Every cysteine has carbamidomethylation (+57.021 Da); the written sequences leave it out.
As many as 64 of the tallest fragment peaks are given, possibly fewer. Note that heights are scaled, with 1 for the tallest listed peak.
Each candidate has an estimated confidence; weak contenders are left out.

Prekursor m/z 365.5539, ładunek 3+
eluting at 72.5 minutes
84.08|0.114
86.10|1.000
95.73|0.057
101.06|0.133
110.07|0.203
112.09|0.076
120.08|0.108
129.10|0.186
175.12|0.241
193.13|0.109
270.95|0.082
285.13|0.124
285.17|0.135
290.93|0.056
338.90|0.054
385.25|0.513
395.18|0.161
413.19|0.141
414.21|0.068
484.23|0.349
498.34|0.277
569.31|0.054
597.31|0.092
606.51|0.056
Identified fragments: 175.12 = y1 +R | 385.25 = y3 +PL | 193.13 = y3^2+ | 498.34 = y4 +L | 285.13 = b2 +HF | 413.19 = b3 +Q | 484.23 = b4 +A | 597.31 = b5 +I | 395.18 = b3-18 | 569.31 = a5 | 86.10 = Imm-L/I | 110.07 = Imm-H | 112.09 = Imm-R-17 | 120.08 = Imm-F
ID: HFQAILPLR
Conf.: almost certain
Calculated monoisotopic mass: 1093.6396 Da; Bonds covered: 6 of 8; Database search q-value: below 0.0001; Protein match: DNA gyrase subunit B (gyrB, A0ABN3ZGD7); Residues: 443-451; Protein's organism: Bacillus atrophaeus; Observed mass: 1093.640 Da; Residues whose order the peaks leave open: H1-F2, P7-L8

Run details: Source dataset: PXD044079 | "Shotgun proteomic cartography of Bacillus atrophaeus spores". The biological material was derived from Bacillus atrophaeus ATCC 9372. Conditions of this sample: strain: ATCC 9372; material: spores; extract: SDS-PAGE single band, trypsin digest. Digest: trypsin. Instrument | Q Exactive HF.